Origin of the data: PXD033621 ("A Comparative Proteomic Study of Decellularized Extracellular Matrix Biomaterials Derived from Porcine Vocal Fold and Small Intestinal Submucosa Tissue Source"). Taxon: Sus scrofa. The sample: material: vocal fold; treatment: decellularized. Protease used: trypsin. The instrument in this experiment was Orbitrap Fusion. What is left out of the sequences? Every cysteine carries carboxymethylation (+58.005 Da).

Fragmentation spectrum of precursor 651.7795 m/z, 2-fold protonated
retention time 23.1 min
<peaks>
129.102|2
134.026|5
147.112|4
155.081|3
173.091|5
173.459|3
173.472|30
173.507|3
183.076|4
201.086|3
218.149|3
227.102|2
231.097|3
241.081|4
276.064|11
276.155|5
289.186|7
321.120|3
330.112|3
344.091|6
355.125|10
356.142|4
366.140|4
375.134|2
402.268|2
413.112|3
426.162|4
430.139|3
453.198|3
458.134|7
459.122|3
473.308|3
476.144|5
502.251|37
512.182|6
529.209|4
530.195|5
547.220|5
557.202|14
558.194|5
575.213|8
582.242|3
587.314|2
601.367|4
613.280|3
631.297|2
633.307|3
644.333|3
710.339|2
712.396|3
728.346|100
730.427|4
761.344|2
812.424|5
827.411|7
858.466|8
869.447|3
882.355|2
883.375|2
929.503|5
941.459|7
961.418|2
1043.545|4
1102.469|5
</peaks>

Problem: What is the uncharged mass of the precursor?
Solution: The m/z less the proton mass (1.00728), all multiplied by 2, is 1301.544 Da.

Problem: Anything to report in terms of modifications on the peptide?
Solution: Negative.

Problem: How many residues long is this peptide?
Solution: The peptide is 11 residues long.

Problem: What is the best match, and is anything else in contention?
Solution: EACNVPEPEEK (confidence 99%)

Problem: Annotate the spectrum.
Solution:
* 728.346 = y6
* 502.251 = y4
* 557.202 = b5-H2O
* 276.064 = internal-CN
* 575.213 = b5
* 458.134 = b4-H2O
* 827.411 = y7
* 941.459 = y8
* 344.091 = b3-H2O
* 558.194 = b5-NH3
* 1102.469 = y9
* 547.220 = a5
* 173.091 = a2
* 476.144 = b4
* 276.155 = y2
* 147.112 = y1
* 356.142 = internal-EPE
* 183.076 = b2-H2O
* 582.242 = internal-PEPEE
* 201.086 = b2
* 453.198 = internal-PEPE
* 459.122 = b4-NH3
* 613.280 = y5-H2O
* 710.339 = y6-H2O
* 375.134 = internal-CNV
* 129.102 = y1-H2O
* 227.102 = internal-PE
* 631.297 = y5

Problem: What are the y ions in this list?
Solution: y1, y2, y4, y5, y6, y7, y8 and y9.

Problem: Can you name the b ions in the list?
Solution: b2, b4 and b5.

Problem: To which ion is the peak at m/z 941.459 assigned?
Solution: m/z 941.459 corresponds to y8, i.e. the last 8 residues (NVPEPEEK), charge 1+.

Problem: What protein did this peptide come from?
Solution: IQ motif containing GTPase activating protein 2 (IQGAP2, A0A8D2A983), residues 1181 to 1191; it is shared, with other genes numbering 5.